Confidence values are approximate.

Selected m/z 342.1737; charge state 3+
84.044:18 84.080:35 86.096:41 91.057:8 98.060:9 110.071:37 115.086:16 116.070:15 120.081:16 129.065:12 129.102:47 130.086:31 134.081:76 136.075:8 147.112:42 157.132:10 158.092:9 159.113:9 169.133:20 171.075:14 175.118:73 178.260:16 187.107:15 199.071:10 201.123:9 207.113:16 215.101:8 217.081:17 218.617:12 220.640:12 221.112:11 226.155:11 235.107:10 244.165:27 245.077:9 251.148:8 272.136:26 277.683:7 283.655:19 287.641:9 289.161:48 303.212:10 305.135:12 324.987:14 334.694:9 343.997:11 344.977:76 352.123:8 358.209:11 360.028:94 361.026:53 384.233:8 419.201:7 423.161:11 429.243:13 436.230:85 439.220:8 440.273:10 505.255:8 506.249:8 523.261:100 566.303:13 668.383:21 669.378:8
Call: TDELHANPK
Match probability: 0.99
Calculated monoisotopic mass: 1023.4985 Da; Precursor mass error: +0.7 ppm; Matched intensity: 26%; Backbone bonds with an ion: 6 of 8; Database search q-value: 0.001; Measured neutral mass: 1023.499 Da; Residues whose order the peaks leave open: T1-D2, E3-L4
Ions assigned: imm E-H2O = 84.044 | imm K-NH3 = 84.080 | imm L/I = 86.096 | imm H = 110.071 | y(1)-H2O = 129.102 | y(1)-NH3 = 130.086 | y(1) = 147.112 | b(2)-H2O = 199.071 | b(2) = 217.081 | y(2)-H2O = 226.155 | y(2) = 244.165 | y(5)++ = 283.655 | y(3) = 358.209 | y(4) = 429.243 | y(5) = 566.303

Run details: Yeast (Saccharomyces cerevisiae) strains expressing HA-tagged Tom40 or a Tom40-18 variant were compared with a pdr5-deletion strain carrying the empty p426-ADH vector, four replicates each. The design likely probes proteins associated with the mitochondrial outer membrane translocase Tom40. The sample: organism: Saccharomyces cerevisiae. Enzymatic digestion was performed using trypsin. Fragmentation technique: HCD.